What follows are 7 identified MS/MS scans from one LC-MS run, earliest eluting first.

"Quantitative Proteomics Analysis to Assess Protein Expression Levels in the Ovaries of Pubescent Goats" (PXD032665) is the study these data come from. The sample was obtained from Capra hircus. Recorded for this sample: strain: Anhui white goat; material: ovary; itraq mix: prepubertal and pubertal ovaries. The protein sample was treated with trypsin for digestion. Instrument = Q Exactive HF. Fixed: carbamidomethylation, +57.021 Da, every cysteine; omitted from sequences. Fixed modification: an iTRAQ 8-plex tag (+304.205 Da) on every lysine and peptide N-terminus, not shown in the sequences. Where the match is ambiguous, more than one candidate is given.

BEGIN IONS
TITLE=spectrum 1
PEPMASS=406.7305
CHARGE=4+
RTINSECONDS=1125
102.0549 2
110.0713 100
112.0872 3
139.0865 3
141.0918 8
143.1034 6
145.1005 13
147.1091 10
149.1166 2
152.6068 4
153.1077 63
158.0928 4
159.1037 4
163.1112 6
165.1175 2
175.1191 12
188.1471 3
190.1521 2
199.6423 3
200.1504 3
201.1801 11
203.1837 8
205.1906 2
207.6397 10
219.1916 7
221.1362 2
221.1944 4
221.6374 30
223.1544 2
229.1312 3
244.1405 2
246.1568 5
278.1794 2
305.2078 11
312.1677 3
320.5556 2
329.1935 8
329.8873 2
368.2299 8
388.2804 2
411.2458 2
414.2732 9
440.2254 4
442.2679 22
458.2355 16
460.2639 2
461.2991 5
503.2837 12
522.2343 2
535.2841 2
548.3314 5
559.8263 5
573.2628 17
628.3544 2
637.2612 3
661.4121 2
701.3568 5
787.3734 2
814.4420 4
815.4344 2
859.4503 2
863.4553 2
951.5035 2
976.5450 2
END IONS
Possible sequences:
- HLKDEM(ox)AR: 99%
Peak assignments:
immonium E	102.0549
immonium H	110.0713
immonium R-NH3	112.0872
y1-NH3	158.0928
y1	175.1191
b1(2+)	221.6374
y2-NH3	229.1312
y2	246.1568
b2(2+)	278.1794
y3-CH4SO	329.1935
b3(3+)	329.8873
b4(3+)	368.2299
b5(3+)	411.2458
a1	414.2732
b1	442.2679
y4-CH4SO	458.2355
b6(3+)	460.2639
y6-CH4SO(2+)	503.2837
y4	522.2343
y6(2+)	535.2841
internal KD	548.3314
y5-CH4SO	573.2628
y5	637.2612

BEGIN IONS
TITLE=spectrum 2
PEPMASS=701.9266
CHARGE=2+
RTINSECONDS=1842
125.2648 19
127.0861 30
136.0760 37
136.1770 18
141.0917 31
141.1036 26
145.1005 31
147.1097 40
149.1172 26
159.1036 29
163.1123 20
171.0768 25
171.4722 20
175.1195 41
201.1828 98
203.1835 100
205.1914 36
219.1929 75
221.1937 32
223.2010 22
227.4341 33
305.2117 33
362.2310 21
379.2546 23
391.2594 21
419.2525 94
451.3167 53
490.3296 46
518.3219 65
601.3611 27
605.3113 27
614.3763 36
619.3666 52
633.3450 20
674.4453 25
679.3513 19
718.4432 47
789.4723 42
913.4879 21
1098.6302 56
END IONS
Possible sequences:
- NVTVAYK: 98%
Peak assignments:
immonium Y	136.0760
intact tag	305.2117
a1	391.2594
b1	419.2525
y1	451.3167
a2	490.3296
b2	518.3219
b3-H2O	601.3611
y2	614.3763
b3	619.3666
b4	718.4432
b5	789.4723

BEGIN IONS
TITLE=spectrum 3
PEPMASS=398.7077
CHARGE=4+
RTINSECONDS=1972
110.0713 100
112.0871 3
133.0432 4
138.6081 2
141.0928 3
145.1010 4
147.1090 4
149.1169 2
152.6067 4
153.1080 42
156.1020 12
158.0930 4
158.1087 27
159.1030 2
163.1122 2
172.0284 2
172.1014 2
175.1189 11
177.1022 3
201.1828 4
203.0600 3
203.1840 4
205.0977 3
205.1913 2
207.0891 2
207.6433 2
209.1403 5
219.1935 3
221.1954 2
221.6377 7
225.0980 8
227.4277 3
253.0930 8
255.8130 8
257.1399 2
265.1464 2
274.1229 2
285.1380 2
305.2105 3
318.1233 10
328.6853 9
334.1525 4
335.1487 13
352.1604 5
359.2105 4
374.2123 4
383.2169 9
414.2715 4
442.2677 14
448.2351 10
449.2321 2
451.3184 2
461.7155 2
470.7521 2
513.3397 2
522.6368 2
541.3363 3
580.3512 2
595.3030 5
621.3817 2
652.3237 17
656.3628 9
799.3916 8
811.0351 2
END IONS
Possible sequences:
- HVDHFGFICR: 99%
Peak assignments:
immonium H	110.0713
immonium R-NH3	112.0871
immonium C(cam)	133.0432
y1-NH3	158.0930
y1	175.1189
internal FG-CO	177.1022
internal FG	205.0977
b1(2+)	221.6377
internal DH-CO	225.0980
internal DH	253.0930
b4(3+)	265.1464
internal IC	274.1229
intact tag	305.2105
y2-NH3	318.1233
b3(2+)	328.6853
y2	335.1487
internal VDH	352.1604
a1	414.2715
b1	442.2677
y3	448.2351
b5(2+)	470.7521
a2	513.3397
b2	541.3363
y4	595.3030
y5	652.3237
b3	656.3628
y6	799.3916

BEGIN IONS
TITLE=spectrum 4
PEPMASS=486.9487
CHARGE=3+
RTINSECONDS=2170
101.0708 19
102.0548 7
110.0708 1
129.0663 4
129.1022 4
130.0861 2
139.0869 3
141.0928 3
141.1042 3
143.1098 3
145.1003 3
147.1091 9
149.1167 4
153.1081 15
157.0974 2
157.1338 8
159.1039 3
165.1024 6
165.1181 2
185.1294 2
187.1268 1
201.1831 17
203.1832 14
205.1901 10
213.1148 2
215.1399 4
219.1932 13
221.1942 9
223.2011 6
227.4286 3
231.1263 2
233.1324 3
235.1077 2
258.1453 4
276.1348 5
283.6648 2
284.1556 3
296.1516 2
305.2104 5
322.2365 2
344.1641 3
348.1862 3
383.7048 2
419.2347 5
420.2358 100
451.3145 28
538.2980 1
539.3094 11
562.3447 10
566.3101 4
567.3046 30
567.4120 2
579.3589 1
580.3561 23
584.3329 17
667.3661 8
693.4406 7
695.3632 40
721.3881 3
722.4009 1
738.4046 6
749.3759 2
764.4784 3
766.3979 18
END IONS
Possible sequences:
- DFQALEK: 99%
Peak assignments:
immonium Q	101.0708
immonium E	102.0548
internal FQ	276.1348
intact tag	305.2104
b1	420.2358
y1	451.3145
a2	539.3094
y2-H2O	562.3447
b2	567.3046
y2	580.3561
a3	667.3661
y3	693.4406
b3	695.3632
a4	738.4046
b4-NH3	749.3759
y4	764.4784
b4	766.3979

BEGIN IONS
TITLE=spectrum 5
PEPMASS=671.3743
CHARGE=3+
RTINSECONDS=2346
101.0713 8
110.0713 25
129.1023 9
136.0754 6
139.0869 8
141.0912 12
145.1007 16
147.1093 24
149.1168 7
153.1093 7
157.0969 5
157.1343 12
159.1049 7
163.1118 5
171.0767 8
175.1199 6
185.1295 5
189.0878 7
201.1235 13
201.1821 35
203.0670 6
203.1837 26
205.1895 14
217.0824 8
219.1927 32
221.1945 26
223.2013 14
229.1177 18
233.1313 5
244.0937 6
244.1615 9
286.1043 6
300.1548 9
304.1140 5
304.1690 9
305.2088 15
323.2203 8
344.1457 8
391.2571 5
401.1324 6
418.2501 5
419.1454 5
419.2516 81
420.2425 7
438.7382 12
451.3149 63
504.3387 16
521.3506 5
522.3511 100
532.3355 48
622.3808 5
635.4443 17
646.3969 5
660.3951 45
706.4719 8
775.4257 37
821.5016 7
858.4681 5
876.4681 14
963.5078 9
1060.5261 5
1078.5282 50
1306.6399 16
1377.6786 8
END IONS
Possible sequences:
- NIQDTSDLDAIAK: 99%
Peak assignments:
immonium Q	101.0713
internal AI-CO	157.1343
internal TS-H2O	171.0767
internal AI	185.1295
internal TS	189.0878
internal DL-CO	201.1235
internal SD	203.0670
internal DT	217.0824
internal DL	229.1177
internal QD	244.0937
internal DTS-H2O	286.1043
internal LDA	300.1548
internal DTS	304.1140
intact tag	305.2088
internal DLD	344.1457
a1	391.2571
b1	419.2516
y1	451.3149
a2	504.3387
y2	522.3511
b2	532.3355
y3	635.4443
b3	660.3951
y4	706.4719
b4	775.4257
y5	821.5016
b5-H2O	858.4681
b5	876.4681
b6	963.5078
b7-H2O	1060.5261
b7	1078.5282
b9	1306.6399
b10	1377.6786

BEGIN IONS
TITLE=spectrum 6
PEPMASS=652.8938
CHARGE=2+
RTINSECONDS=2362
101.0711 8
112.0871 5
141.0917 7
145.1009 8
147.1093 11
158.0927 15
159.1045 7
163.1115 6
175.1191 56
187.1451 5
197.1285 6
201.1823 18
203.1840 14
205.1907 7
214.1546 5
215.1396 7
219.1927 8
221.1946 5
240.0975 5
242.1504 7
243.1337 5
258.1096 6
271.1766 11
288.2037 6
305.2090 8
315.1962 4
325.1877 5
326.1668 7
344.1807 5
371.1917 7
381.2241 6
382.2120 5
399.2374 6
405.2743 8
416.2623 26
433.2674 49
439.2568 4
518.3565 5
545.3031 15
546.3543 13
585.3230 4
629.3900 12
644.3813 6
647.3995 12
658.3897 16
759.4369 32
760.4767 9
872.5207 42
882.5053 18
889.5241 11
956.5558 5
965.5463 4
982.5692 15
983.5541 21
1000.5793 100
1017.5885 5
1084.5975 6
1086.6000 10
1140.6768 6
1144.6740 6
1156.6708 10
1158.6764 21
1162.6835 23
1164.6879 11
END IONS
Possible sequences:
- QLTLEQLR: 99%
Peak assignments:
immonium Q	101.0711
immonium R-NH3	112.0871
y1-NH3	158.0927
y1	175.1191
internal LT-CO	187.1451
internal LT-H2O	197.1285
internal QL-CO	214.1546
internal LT	215.1396
internal EQ-H2O	240.0975
internal QL	242.1504
internal LE	243.1337
internal EQ	258.1096
y2-NH3	271.1766
y2	288.2037
internal TLE	344.1807
internal LEQ	371.1917
y3-NH3	399.2374
a1	405.2743
y3	416.2623
b1	433.2674
a2	518.3565
y4	545.3031
b2	546.3543
b3-H2O	629.3900
parent-NH3(2+)	644.3813
b3	647.3995
y5	658.3897
y6	759.4369
b4	760.4767
y7	872.5207
b5	889.5241
b6	1017.5885

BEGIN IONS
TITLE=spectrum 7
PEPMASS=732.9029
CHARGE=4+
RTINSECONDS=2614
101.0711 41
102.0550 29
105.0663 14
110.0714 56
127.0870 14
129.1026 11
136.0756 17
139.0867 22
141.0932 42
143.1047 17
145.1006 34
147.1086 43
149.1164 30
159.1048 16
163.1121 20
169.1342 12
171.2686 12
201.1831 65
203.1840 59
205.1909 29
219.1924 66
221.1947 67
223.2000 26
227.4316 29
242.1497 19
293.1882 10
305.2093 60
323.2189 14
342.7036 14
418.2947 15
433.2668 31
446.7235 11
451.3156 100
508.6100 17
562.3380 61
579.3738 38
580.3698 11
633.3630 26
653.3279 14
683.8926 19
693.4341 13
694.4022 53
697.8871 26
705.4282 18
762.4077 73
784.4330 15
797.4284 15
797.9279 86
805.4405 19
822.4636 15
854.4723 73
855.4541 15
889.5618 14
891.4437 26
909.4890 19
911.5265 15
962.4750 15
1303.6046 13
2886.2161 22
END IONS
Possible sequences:
- QEAEEAKEALLQASQDQK: 99%
Source protein: Moesin (MSN, A0A452EEE2)
Peak assignments:
immonium Q	101.0711
immonium E	102.0550
intact tag	305.2093
b1	433.2668
y1	451.3156
y2	579.3738
b3	633.3630
y3	694.4022
b7(2+)	697.8871
b4	762.4077
b9(2+)	797.9279
y4-NH3	805.4405
y4	822.4636
b10(2+)	854.4723
b5	891.4437
y5	909.4890
b6	962.4750